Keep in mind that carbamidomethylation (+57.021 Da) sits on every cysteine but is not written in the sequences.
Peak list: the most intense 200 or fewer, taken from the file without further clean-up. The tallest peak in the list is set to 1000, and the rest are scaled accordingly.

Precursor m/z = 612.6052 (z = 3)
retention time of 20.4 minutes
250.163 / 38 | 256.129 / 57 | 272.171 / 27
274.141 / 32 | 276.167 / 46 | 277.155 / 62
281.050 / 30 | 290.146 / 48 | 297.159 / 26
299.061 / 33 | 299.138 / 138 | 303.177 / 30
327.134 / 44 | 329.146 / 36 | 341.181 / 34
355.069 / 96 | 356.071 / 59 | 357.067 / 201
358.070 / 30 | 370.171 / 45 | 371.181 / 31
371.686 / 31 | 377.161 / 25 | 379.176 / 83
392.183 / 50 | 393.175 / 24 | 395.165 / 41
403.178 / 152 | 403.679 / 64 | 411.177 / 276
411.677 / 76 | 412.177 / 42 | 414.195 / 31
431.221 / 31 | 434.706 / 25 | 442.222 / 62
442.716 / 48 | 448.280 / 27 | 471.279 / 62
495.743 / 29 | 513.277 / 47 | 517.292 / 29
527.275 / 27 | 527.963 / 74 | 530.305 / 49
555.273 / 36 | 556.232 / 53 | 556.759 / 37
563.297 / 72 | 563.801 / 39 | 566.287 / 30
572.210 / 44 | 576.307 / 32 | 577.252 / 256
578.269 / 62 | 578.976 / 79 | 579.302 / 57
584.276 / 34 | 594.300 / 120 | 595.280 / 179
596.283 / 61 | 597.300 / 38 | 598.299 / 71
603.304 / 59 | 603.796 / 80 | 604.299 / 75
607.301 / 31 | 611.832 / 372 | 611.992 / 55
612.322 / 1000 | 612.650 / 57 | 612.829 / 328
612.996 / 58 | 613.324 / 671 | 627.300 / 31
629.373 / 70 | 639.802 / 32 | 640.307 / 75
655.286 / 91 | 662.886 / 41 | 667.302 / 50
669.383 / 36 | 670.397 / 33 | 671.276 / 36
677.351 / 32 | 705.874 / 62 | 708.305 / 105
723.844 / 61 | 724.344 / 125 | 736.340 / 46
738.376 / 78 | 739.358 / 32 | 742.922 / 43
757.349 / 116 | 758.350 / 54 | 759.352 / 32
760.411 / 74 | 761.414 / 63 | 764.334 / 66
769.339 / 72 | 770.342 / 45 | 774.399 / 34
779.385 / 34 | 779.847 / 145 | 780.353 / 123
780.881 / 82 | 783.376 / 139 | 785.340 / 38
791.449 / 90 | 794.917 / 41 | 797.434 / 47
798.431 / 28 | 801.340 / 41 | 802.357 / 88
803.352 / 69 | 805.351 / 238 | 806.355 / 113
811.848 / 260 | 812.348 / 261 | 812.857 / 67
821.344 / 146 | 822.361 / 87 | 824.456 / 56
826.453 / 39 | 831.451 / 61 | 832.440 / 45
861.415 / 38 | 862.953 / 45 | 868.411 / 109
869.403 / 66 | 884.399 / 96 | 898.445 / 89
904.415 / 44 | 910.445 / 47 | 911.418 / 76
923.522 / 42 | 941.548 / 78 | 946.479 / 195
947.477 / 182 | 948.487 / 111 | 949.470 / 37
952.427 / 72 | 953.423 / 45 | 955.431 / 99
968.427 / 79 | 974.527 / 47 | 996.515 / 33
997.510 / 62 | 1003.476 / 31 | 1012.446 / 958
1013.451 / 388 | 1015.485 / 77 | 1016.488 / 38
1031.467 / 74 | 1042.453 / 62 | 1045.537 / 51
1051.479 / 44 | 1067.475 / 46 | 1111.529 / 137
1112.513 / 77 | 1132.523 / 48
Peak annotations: y2 (290.146), y7++ (403.178), y7++ isotope (403.679), y5 (577.252), y6 (708.305), y14-CH4SO++ (779.847), y14-CH4SO++ isotope (780.353), b7 (785.340), y7 (805.351), y7 isotope (806.355), y14++ (811.848), y14++ isotope (812.348), b15-H2O++ (822.361), b8 (884.399), y8 (952.427), y8 isotope (953.423), b9 (1031.467), y9 (1051.479)
Interpretation: NVSAM(ox)HEVFPMGTEDR - 0.60 or NVSAMHEVFPM(ox)GTEDR - 0.30
The fragments leave the site open.
Precursor neutral mass: 1834.794 Da
Likely interfering peptide: YLDAMVQVQR (2+, m/z 611.82): b2 (277.155), y2 (303.177), b3 (392.183), y4 (530.305), y5 (629.373), y6 (760.411), y7 (831.451), y8 (946.479)

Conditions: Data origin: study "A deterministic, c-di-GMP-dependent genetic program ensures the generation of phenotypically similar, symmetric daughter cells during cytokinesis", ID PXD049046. The sample analysed here came from Myxococcus xanthus. Sample details: material: cells; treatment: biotin 100 µM and cephalexin 35 µg/ml; time: 4 h; medium: 1% CTT liquid medium; extract: streptavidin enrichment of biotinylated proteins, on-bead tryptic digest. Cleavage enzyme: trypsin. The peptide ions were fragmented by HCD; the mass spectrometer was Orbitrap Exploris 480.